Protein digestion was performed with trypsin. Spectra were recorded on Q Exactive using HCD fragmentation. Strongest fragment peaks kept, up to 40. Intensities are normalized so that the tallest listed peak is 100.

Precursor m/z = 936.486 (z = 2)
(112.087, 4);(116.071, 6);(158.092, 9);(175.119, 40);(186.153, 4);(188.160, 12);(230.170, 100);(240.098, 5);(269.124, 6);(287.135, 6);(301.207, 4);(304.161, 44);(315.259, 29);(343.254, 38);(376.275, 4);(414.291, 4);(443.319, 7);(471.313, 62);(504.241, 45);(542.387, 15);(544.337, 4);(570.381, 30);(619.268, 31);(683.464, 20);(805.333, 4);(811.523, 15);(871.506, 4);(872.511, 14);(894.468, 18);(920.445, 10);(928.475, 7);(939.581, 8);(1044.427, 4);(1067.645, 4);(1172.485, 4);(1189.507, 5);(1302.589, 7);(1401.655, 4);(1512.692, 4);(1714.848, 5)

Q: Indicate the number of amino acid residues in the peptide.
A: The peptide is 14 residues long.

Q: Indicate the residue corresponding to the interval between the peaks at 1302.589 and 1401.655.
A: gap=99.066; residue=valine (V); residue mass=99.068

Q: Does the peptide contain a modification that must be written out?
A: Yes, the peptide bears a TMT 6/10/11-plex tag on the N-terminus.

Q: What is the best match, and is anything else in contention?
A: [TMT6plex]-IQVLQQQADDAEER (secure, 99%)

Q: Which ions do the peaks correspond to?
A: imm. R-NH3 at 112.087 | y1-NH3 at 158.092 | y1 at 175.119 | cleaved tag at 230.170 | y2-NH3 at 287.135 | y2 at 304.161 | a1 at 315.259 | b1 at 343.254 | a2 at 443.319 | b2 at 471.313 | y4 at 504.241 | a3 at 542.387 | b3 at 570.381 | y5 at 619.268 | b4 at 683.464 | y7 at 805.333 | b5 at 811.523 | b6 at 939.581 | y9-NH3 at 1044.427 | b7 at 1067.645 | y10-NH3 at 1172.485 | y10 at 1189.507 | y11 at 1302.589 | y12 at 1401.655 | y13-NH3 at 1512.692

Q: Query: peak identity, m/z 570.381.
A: The ion observed at m/z 570.381 is b3. It represents the first 3 residues (IQV), charge 1+.

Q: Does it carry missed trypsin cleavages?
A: Zero missed sites.

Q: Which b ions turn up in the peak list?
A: b1, b2, b3, b4, b5, b6 and b7.

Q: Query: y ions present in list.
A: y1, y2, y4, y5, y7, y10, y11 and y12.